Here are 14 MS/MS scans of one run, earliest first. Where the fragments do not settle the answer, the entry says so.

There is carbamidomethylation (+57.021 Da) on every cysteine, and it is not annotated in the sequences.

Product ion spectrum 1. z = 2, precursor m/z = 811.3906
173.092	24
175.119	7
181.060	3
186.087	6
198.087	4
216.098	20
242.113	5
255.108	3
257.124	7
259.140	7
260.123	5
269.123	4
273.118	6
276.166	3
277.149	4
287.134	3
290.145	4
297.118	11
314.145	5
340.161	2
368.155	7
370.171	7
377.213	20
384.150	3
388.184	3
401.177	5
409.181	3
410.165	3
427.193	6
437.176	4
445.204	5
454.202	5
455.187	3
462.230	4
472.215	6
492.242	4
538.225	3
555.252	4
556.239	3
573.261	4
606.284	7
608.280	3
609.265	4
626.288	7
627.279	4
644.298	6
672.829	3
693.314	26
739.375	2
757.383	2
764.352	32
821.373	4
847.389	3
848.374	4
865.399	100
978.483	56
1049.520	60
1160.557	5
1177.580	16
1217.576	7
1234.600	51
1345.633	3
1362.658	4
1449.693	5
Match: TASQGQAITASNDTTR - very high, 99%
Share of listed intensity explained: 88%
Backbone bonds with an ion: 14 of 15
Species: Ruegeria pomeroyi
Fragment annotation: 865.40 y8+, 1049.52 y10+, 978.48 y9+, 1234.60 y12+, 764.35 y7+, 693.31 y6+, 173.09 b2+, 377.21 y3+, 216.10 internal SQ, 1177.58 y11+, 259.14 y2-NH3+, 1217.58 y12-NH3+, 175.12 y1+, 370.17 b4-H2O+, 626.29 b7-H2O+, 606.28 y5+, 257.12 internal GQA, 644.30 b7+, 273.12 internal SQG, 186.09 internal QG, 427.19 b5-H2O+, 1160.56 y11-NH3+, 242.11 b3-H2O+, 260.12 b3+, 1449.69 y14+, 314.15 internal QGQ, 445.20 b5+, 401.18 internal SQGQ, 555.25 b6-H2O+, 492.24 y4+, 198.09 internal SQ-H2O, 573.26 b6+, 848.37 y8-NH3+, 269.12 internal ASQ-H2O, 1362.66 y13+, 847.39 y8-H2O+, 388.18 b4+, 672.83 y13-H2O++, 276.17 y2+, 1345.63 y13-NH3+, 556.24 b6-NH3+, 287.13 internal ASQ, 255.11 internal SQG-H2O, 739.38 b8-H2O+, 757.38 b8+

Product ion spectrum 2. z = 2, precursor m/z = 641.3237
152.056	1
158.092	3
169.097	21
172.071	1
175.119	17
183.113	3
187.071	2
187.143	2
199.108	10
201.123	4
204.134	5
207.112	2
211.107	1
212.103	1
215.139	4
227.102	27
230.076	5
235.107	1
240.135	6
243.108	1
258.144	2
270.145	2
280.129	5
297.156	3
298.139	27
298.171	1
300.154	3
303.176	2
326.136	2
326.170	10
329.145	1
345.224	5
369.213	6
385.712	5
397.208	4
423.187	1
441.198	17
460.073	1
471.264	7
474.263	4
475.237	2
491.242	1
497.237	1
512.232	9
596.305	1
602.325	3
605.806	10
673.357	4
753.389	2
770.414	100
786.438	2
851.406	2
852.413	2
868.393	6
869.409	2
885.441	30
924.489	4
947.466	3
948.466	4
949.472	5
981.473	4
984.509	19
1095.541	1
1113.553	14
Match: APEVDPAQEAVR - very high, 99%
Share of listed intensity explained: 80%
Backbone bonds with an ion: 10 of 11
Species: Ruegeria pomeroyi
Fragment annotation: 770.41 y7+, 885.44 y8+, 227.10 internal PE, 298.14 b3+, 169.10 b2+, 984.51 y9+, 441.20 internal PEVD, 175.12 y1+, 1113.55 y10+, 605.81 y11++, 199.11 internal PE-CO, 326.17 internal PEV, 512.23 b5+, 369.21 a4+, 345.22 y3+, 385.71 y7++, 280.13 b3-H2O+, 474.26 y4+, 673.36 y6+, 397.21 b4+, 602.33 y5+, 158.09 y1-NH3+, 297.16 internal PAQ, 300.15 internal EAV, 270.15 a3+, 753.39 y7-NH3+, 497.24 internal PAQEA, 1095.54 y10-H2O+, 596.31 internal PAQEAV, 329.15 internal AQE

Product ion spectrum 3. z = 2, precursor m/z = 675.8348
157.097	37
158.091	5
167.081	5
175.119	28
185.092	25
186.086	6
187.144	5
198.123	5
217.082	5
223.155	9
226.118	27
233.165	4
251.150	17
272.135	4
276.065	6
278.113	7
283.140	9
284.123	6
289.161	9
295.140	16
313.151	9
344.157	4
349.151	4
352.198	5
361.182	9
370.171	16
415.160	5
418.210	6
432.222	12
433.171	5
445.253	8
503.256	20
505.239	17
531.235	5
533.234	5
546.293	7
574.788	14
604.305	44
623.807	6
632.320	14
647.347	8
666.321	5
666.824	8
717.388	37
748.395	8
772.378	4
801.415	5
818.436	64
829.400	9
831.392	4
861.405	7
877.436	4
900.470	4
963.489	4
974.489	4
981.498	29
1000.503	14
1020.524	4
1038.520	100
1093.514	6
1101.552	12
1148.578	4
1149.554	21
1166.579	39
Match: SPQGYTLTAAGER - very high, 99%
Share of listed intensity explained: 76%
Backbone bonds with an ion: 11 of 12
Species: Ruegeria pomeroyi
Fragment annotation: 1038.52 y10+, 818.44 y8+, 604.31 y6+, 1166.58 y11+, 717.39 y7+, 157.10 a2+, 981.50 y9+, 175.12 y1+, 226.12 internal PQ, 185.09 b2+, 1149.55 y11-NH3+, 503.26 y5+, 505.24 a5+, 370.17 b4+, 295.14 b3-H2O+, 574.79 y11-H2O++, 632.32 y12++, 432.22 y4+, 313.15 b3+, 283.14 internal PQG, 361.18 y3+, 666.82 precursor-H2O++, 186.09 internal QG, 623.81 y12-NH3++, 158.09 y1-NH3+, 533.23 b5+, 167.08 b2-H2O+, 198.12 internal PQ-CO, 801.42 y8-NH3+, 1148.58 y11-H2O+, 963.49 y9-H2O+, 344.16 y3-NH3+, 831.39 b8-NH3+, 349.15 internal QGY

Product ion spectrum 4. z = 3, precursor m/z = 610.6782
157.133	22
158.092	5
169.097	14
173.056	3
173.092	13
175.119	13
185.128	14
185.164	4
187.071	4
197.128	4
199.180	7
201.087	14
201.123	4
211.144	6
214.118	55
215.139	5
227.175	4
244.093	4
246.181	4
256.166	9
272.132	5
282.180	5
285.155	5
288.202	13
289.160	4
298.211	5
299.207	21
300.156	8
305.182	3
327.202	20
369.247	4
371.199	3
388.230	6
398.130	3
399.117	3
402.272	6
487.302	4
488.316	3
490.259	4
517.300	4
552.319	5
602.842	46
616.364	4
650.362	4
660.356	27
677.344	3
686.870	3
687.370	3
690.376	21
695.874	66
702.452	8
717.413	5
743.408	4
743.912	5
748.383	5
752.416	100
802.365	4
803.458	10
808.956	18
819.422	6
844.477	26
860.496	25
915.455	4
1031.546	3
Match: AAAILADTSRPLYVVGGR - very high, 99%
Share of listed intensity explained: 74%
Backbone bonds with an ion: 13 of 17
Species: Ruegeria pomeroyi
Fragment annotation: 752.42 y14++, 695.87 y13++, 214.12 b3+, 602.84 y11++, 660.36 y12++, 844.48 y16++, 860.50 y8+, 157.13 internal AI-CO, 299.21 a4+, 327.20 b4+, 808.96 y15++, 185.13 internal AI, 175.12 y1+, 256.17 internal AAI, 300.16 internal LAD, 199.18 internal IL-CO, 388.23 y4+, 211.14 internal PL, 158.09 y1-NH3+, 552.32 y10++, 743.91 y14-H2O++ M+1, 298.21 internal AIL, 272.13 y3-NH3+, 650.36 y6+, 289.16 y3+, 487.30 y5+, 187.07 internal AD, 227.18 internal IL, 743.41 y14-H2O++, 369.25 internal AAIL, 687.37 y13-H2O++ M+1, 686.87 y13-H2O++, 371.20 y4-NH3+
Probable second peptide in the scan: AAGYQDPVLVAATDGVGTK [z=3] - 305.18 y3+, 677.34 y7+, 748.38 y8+, 819.42 y9+, 915.46 b9+

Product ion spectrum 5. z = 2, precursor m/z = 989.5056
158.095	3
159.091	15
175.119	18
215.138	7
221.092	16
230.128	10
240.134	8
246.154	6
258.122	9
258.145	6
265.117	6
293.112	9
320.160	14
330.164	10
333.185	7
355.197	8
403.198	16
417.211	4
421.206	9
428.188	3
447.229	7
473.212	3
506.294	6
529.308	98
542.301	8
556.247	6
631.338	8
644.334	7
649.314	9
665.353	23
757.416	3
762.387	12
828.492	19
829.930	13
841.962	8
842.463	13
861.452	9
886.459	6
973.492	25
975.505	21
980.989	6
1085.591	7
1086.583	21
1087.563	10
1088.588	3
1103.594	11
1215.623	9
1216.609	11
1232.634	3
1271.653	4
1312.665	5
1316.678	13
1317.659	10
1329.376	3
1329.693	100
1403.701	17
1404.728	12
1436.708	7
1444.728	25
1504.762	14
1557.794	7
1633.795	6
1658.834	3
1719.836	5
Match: YGVTLDPEKNVMALNGTR - very high, 99%
Share of listed intensity explained: 54%
Backbone bonds with an ion: 13 of 17
Species: Ruegeria pomeroyi
Fragment annotation: 1329.69 y12+, 1444.73 y13+, 665.35 y12++, 1086.58 y10-NH3+, 975.51 y9+, 175.12 y1+, 221.09 b2+, 403.20 b4-H2O+, 320.16 b3+, 829.93 y15++, 762.39 y7+, 1216.61 b11+, 1103.59 y10+, 330.16 internal TLD, 649.31 b6+, 1215.62 y11-NH3+, 861.45 y8+, 421.21 b4+, 240.13 internal EK-H2O, 355.20 internal PEK, 542.30 y5-H2O+, 1085.59 y10-H2O+, 1557.79 y14+, 215.14 internal TL, 333.19 y3+, 447.23 y4+, 980.99 precursor-NH3++, 258.15 internal EK, 1312.67 y12-NH3+, 158.10 y1-NH3+, 1658.83 y15+, 1232.63 y11+
Probable second peptide in the scan: WASGATSTEISELDPSVAR [z=2] - 246.15 y2+, 258.12 b2+, 473.21 b5+, 529.31 y5+, 644.33 y6+, 757.42 y7+, 886.46 y8+, 973.49 y9+, 1403.70 y13+, 1719.84 y17+

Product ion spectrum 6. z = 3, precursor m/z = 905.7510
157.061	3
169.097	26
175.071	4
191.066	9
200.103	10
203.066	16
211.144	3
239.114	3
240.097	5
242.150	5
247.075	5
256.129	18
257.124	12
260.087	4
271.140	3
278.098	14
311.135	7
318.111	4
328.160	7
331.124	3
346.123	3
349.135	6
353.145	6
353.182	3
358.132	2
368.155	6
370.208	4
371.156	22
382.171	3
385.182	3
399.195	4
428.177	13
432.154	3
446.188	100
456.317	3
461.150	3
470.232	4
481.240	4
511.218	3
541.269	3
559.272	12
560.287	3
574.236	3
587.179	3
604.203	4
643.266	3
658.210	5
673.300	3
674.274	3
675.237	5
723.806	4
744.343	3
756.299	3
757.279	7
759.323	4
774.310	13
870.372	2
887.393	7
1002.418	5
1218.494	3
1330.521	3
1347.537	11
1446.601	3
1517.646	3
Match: MDANGDAVLDSEEVAAAQQAGLLPASDG - very high, 99%
Share of listed intensity explained: 83%
Backbone bonds with an ion: 17 of 27
Species: Ruegeria pomeroyi
Fragment annotation: 446.19 y5+, 169.10 internal PA, 371.16 internal PASD, 256.13 internal PAS, 203.07 internal DS, 278.10 y3+, 428.18 y5-H2O+, 774.31 b8+, 559.27 y6+, 257.12 internal QQ, 1347.54 b13+, 200.10 internal AQ, 191.07 y2+, 887.39 b9+, 757.28 b8-NH3+, 328.16 internal AQQ, 349.14 y4+, 1002.42 b10+, 242.15 internal VAA, 247.08 b2+, 675.24 b7+, 658.21 b7-NH3+, 260.09 y3-H2O+, 604.20 b6+, 399.20 internal AAQQ, 175.07 internal DS-CO, 318.11 b3+, 370.21 internal QAGL, 756.30 b8-H2O+, 1218.49 b12+, 346.12 internal SEE, 385.18 internal QQAG, 271.14 internal AAQ, 331.12 y4-H2O+, 1446.60 b14+, 587.18 b6-NH3+, 432.15 b4+, 211.14 internal LP, 1517.65 b15+, 461.15 internal DSEE, 1330.52 b13-NH3+, 870.37 b9-NH3+

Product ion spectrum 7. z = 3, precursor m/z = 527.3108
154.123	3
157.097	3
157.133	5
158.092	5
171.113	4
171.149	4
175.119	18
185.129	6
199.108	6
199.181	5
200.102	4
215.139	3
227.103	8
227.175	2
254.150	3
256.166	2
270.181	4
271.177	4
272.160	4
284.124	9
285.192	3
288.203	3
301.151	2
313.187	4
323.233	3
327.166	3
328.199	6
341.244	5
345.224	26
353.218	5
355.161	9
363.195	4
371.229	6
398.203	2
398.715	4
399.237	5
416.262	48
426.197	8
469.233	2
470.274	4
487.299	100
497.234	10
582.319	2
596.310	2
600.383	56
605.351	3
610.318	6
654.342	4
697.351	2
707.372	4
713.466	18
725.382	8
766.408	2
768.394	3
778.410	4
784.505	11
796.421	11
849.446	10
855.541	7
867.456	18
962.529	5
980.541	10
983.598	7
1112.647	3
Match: VGLTPEGAAALIAAGLR - very high, 99%
Share of listed intensity explained: 90%
Backbone bonds with an ion: 15 of 16
Species: Ruegeria pomeroyi
Fragment annotation: 487.30 y5+, 600.38 y6+, 416.26 y4+, 345.22 y3+, 713.47 y7+, 175.12 y1+, 867.46 b10+, 784.51 y8+, 796.42 b9+, 980.54 b11+, 497.23 internal PEGAAA, 849.45 b10-H2O+, 284.12 internal PEG, 355.16 internal PEGA, 725.38 b8+, 426.20 internal PEGAA, 227.10 internal PE, 855.54 y9+, 983.60 y11+, 371.23 b4+, 328.20 y3-NH3+, 185.13 internal AL, 199.11 internal TP, 199.18 internal LI-CO, 353.22 b4-H2O+, 157.13 internal AL-CO, 399.24 y4-NH3+, 962.53 b11-H2O+, 158.09 y1-NH3+, 778.41 b9-H2O+, 270.18 b3+, 200.10 internal GAA, 654.34 b7+, 272.16 internal GLT, 271.18 y2-NH3+, 171.11 internal GL, 707.37 b8-H2O+, 470.27 y5-NH3+, 313.19 internal IAAG, 215.14 internal LT, 1112.65 y12+, 605.35 y13++, 254.15 internal GLT-H2O, 288.20 y2+, 157.10 b2+, 256.17 internal AAL, 227.18 internal LI

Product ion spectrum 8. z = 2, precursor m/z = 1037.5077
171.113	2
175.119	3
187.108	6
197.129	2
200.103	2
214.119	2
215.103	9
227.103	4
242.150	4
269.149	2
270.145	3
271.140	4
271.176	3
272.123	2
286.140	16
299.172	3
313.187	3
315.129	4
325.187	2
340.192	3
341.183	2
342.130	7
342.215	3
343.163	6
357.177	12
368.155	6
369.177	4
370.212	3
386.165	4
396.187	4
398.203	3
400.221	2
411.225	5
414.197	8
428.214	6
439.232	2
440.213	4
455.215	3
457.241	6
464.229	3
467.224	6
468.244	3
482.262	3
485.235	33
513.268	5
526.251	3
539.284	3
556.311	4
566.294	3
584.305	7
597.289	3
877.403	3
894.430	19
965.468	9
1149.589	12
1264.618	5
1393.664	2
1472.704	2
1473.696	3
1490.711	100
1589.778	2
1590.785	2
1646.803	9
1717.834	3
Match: DVAAAGVPEDLAAPFWSMAR - very high, 99%
Share of listed intensity explained: 80%
Backbone bonds with an ion: 13 of 19
Species: Ruegeria pomeroyi
Fragment annotation: 1490.71 y13+, 485.24 b6+, 894.43 y7+, 286.14 b3+, 357.18 b4+, 1149.59 y10+, 1646.80 y15+, 965.47 y8+, 215.10 b2+, 342.13 internal PED, 584.31 b7+, 467.22 b6-H2O+, 187.11 a2+, 428.21 b5+, 457.24 a6+, 1264.62 y11+, 556.31 a7+, 227.10 internal PE, 242.15 internal VAA, 271.14 internal AAAG, 464.23 y4+, 1473.70 y13-NH3+, 526.25 internal PEDLA, 299.17 internal AAGV, 455.22 internal PEDL, 597.29 internal PEDLAA, 1717.83 y16+, 175.12 y1+, 313.19 internal VAAA, 566.29 b7-H2O+, 877.40 y7-NH3+, 1472.70 y13-H2O+, 1590.79 y14+ M+1, 325.19 internal AGVP, 171.11 internal VA, 214.12 internal AAA, 1589.78 y14+, 200.10 internal AAG, 400.22 a5+, 1393.66 y12+, 197.13 internal VP

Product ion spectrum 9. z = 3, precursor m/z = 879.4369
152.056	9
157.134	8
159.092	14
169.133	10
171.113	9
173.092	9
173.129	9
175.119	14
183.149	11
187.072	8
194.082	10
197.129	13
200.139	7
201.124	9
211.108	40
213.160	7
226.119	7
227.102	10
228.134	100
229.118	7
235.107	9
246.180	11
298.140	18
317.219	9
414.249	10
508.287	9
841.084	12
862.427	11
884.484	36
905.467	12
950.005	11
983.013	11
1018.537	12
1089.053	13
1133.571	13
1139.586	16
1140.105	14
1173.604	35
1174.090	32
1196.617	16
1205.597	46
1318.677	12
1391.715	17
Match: VQMDTVELLM[+15.9949]AAGKDITEDATAAVK - high, 85% / something unlisted - very low, 15%
Share of listed intensity explained: 33%
Backbone bonds with an ion: 8 of 24
Species: Ruegeria pomeroyi
Fragment annotation: 228.13 b2+, 211.11 b2-NH3+, 1139.59 y22++, 1133.57 y11+, 1318.68 y13+, 905.47 y9+, 1018.54 y10+, 246.18 y2+, 317.22 y3+, 200.14 a2+

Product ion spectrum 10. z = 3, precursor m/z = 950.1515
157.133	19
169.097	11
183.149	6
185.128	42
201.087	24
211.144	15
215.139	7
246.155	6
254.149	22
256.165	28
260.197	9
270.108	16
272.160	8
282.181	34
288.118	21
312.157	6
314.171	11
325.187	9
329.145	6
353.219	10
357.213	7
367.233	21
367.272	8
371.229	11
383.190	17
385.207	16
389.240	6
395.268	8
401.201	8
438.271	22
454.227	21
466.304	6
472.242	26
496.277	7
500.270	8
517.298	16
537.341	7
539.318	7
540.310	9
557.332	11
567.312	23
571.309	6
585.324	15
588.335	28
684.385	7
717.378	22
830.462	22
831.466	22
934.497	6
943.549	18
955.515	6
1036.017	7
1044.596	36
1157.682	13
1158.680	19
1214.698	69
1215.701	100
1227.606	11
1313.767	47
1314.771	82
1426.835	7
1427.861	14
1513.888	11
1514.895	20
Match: LPALPGETPTLSDWADHLTTLFPEAR - low, 60% / something unlisted - low, 40%
Fragment annotation: 282.18 b3+, 472.24 y4+, 211.14 b2+, 1227.61 y22++, 367.27 a4+, 395.27 b4+, 246.16 y2+, 183.15 a2+, 934.50 y8+
Probable second peptide in the scan: ALAESIVGLTLLEAQELK [z=2] - 185.13 b2+, 256.17 b3+, 260.20 y2+, 385.21 b4+, 389.24 y3+, 517.30 y4+, 585.32 b6+, 588.34 y5+, 717.38 y6+, 830.46 y7+, 943.55 y8+, 1044.60 y9+, 1157.68 y10+, 1214.70 y11+, 1313.77 y12+, 1513.89 y14+

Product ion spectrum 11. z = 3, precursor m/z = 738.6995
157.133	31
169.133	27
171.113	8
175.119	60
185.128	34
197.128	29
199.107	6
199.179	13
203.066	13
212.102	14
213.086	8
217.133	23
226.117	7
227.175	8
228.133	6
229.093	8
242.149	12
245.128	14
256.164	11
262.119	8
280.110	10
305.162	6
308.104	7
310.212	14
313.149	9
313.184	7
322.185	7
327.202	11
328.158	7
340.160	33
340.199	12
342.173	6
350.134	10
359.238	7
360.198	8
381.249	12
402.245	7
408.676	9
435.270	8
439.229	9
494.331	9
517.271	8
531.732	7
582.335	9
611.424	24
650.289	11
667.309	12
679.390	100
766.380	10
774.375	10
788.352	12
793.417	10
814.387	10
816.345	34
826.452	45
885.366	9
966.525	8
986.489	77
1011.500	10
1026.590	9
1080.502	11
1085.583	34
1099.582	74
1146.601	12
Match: SDFPNQVNNVLCFPFIFR - very high, 99%
Share of listed intensity explained: 54%
Backbone bonds with an ion: 11 of 17
Species: Ruegeria pomeroyi
Fragment annotation: 679.39 y5+, 986.49 y7+, 1099.58 y8+, 175.12 y1+, 826.45 y6+, 340.16 internal PNQ, 217.13 internal FP-CO, 212.10 internal PN, 245.13 internal FP, 203.07 b2+, 340.20 y5++, 667.31 internal PNQVNN, 788.35 b7+, 327.20 internal NVL, 280.11 internal CF-CO, 350.13 b3+, 439.23 internal PNQV, 885.37 b8-NH3+, 582.34 y4+, 435.27 y3+, 229.09 internal NN, 308.10 internal CF, 322.19 y2+, 328.16 internal VNN, 228.13 internal QV, 305.16 y2-NH3+

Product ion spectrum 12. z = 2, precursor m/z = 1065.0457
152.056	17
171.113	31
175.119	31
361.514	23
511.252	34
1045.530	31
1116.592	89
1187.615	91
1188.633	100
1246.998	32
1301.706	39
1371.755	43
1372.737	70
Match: GLGLGCAEALAAAGVDLVMNAR - high, 90%
Share of listed intensity explained: 50%
Backbone bonds with an ion: 6 of 21
Species: Ruegeria pomeroyi
Fragment annotation: 1187.62 y12+, 1116.59 y11+, 1371.76 y14+, 1045.53 y10+, 175.12 y1+, 171.11 b2+

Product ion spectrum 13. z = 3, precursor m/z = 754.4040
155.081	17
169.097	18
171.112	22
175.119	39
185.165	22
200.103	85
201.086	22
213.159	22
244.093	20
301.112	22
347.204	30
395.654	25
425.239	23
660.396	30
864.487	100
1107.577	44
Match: GAAMLEAAQVLVDQGFTLVATR - high, 90%
Share of listed intensity explained: 85%
Backbone bonds with an ion: 6 of 21
Species: Ruegeria pomeroyi
Fragment annotation: 864.49 y8+, 200.10 b3+, 1107.58 y10+, 175.12 y1+, 347.20 y3+, 660.40 y6+, 171.11 internal VA, 185.17 internal VL-CO, 213.16 internal VL, 301.11 internal DQG, 201.09 internal EA, 244.09 internal DQ

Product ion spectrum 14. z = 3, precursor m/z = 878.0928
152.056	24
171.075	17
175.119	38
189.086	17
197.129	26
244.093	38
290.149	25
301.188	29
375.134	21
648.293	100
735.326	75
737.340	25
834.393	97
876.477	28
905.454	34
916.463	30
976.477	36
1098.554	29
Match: LTALEEELQAAMQDLAAVSGATEDR - high, 90%
Share of listed intensity explained: 70%
Backbone bonds with an ion: 7 of 24
Species: Ruegeria pomeroyi
Fragment annotation: 648.29 y6+, 834.39 y8+, 735.33 y7+, 244.09 internal QD, 175.12 y1+, 976.48 y10+, 1098.55 b10+, 197.13 b2-H2O+, 290.15 y2+, 375.13 internal MQD

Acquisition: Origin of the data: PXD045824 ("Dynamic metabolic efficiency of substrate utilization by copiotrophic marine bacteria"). Organisms in this study: Alteromonas macleodii and Ruegeria pomeroyi DSS-3. Sample details: strain: DSS-3; material: cells; medium: acetate. Cleavage enzyme: trypsin. The instrument in this experiment was Orbitrap Fusion.